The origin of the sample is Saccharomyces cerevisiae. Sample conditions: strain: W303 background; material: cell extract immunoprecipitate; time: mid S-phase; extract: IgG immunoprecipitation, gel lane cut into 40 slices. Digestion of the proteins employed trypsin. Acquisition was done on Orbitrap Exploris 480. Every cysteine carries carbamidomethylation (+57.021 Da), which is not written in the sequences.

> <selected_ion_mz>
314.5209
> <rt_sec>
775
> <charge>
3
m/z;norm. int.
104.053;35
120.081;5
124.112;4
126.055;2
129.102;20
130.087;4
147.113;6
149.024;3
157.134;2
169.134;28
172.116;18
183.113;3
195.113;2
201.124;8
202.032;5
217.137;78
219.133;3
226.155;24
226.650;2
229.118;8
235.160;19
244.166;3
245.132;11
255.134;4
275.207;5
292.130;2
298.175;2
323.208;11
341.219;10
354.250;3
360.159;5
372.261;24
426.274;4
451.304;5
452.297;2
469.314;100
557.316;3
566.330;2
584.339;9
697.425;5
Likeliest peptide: IMIDPPKK
Assignment confidence: 99%
Formula: C43H76N10O11S
Calculated mass: 940.5416 Da
Explained intensity: 79%
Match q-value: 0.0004
From protein: ATP-dependent RNA helicase DRS1 (DRS1, P32892)
Protein positions: 437-444
Protein's organism: Saccharomyces cerevisiae
Measured neutral mass: 940.541 Da
Order not fixed by the main ion series: I1-M2
Fragment ions: {"y1": 147.113, "y2": 275.207, "y3": 372.261, "y4": 469.314, "y4 2+": 235.160, "y5": 584.339, "y6": 697.425, "b2": 245.132, "y1-H2O": 129.102, "y1-NH3": 130.087, "y3-H2O": 354.250, "y4-H2O": 451.304, "y4-NH3 2+": 226.650, "y5-H2O": 566.330, "a2": 217.137, "int PP": 195.113, "int ID-CO": 201.124, "int PK": 226.155, "int ID": 229.118, "int PPK": 323.208, "int MID": 360.159, "imm M": 104.053}